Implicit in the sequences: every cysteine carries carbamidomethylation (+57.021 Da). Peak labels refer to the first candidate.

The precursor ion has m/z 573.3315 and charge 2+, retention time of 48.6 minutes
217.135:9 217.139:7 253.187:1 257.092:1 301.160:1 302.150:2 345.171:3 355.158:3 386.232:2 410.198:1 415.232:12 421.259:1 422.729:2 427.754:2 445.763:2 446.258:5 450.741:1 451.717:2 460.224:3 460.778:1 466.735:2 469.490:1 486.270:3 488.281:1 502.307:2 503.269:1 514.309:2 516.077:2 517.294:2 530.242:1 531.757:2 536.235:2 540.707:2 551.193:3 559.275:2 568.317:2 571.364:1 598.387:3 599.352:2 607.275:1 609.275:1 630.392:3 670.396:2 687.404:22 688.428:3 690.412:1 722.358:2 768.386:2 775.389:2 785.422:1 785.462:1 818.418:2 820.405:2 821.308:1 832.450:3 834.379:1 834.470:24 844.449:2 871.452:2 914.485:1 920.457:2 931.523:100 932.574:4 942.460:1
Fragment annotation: 446.258 = y4, 517.294 = y5, 630.392 = y6, 687.404 = y7, 834.470 = y8, 931.523 = y9, 914.485 = y9-NH3, 302.150 = int PFG, 415.232 = int LPFG, 486.270 = int PFGLA, 599.352 = int PFGLAL
Interpretation: TLPFGLALADK
Confidence: very high, 99%
Alternatives: none in contention
Modified residues: none; Formula: C54H88N12O15; Error: -0.7 ppm; Intensity explained: 62%; Backbone bonds with an ion: 6 of 10; Protein's organism: Caulobacter vibrioides

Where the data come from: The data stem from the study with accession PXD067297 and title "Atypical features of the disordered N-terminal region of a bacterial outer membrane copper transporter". Taxonomy: Caulobacter vibrioides NA1000. The peptides result from digestion with trypsin. The instrument was timsTOF Pro.